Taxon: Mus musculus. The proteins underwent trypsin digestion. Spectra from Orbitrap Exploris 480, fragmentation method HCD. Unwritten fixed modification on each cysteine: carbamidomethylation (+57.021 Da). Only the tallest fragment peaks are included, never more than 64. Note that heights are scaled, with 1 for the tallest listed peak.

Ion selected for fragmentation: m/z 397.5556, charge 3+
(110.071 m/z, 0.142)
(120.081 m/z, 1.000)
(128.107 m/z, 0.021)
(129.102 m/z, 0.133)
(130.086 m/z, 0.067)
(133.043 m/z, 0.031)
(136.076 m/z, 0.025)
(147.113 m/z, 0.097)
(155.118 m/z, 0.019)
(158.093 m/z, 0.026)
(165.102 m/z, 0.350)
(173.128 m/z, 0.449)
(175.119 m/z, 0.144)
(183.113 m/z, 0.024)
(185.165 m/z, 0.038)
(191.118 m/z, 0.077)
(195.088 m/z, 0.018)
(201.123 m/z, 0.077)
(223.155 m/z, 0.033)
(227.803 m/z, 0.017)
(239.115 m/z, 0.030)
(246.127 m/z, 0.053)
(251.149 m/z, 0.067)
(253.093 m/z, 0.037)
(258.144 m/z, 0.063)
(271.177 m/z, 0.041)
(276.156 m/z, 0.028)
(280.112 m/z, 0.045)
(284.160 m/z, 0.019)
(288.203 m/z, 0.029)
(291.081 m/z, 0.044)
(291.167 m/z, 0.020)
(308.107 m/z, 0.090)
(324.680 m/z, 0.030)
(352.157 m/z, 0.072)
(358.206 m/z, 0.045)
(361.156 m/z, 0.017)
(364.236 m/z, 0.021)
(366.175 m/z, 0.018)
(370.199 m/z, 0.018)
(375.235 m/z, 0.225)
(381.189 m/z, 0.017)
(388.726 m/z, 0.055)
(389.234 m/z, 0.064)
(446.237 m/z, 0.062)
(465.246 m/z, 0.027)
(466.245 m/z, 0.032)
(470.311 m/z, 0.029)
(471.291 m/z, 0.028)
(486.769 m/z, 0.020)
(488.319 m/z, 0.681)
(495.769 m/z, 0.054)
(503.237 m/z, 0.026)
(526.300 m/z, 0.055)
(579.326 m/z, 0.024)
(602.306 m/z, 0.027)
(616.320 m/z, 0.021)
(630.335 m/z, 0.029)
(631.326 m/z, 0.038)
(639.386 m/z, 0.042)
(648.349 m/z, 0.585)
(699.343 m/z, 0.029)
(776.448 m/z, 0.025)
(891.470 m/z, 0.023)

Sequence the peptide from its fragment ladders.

Precursor (3+) at m/z 397.5556: neutral mass 1189.645 Da.

The y series is read from the C-terminus and starts from water plus a proton (19.018):
y1 147.113: +128.095 = K
y2 276.156: +129.043 = E
y3 389.234: +113.078 = L/I
y4 526.300: +137.066 = H
y5 639.386: +113.086 = L/I
y6 776.448: +137.062 = H
y7 891.470: +115.022 = D
From the last y ion to the intact peptide (MH+): 299.18 = possibly L/I + W (order not shown)

The steps fix [299.18 Da]DHLHLEK, where a mass stands for residues that they leave open. I and L are not distinguished.

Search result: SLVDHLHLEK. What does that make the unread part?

SLV weighs 299.185, for the gap of 299.18.
Calculated mass 1189.646 Da; observed 1189.645 Da.

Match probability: 99%
Fragment ions:
mz,ion
173.128,a2
110.071,imm H
129.102,y1-H2O
147.113,y1
201.123,b2
130.086,y1-NH3
389.234,y3
258.144,y2-H2O
446.237,y7(2+)
526.300,y4
388.726,y6(2+)
495.769,y8(2+)
639.386,y5
276.156,y2
465.246,int LVDH
503.237,int DHLH
776.448,y6
183.113,b2-H2O
891.470,y7
364.236,int LHL
486.769,y8-H2O(2+)
366.175,int DHL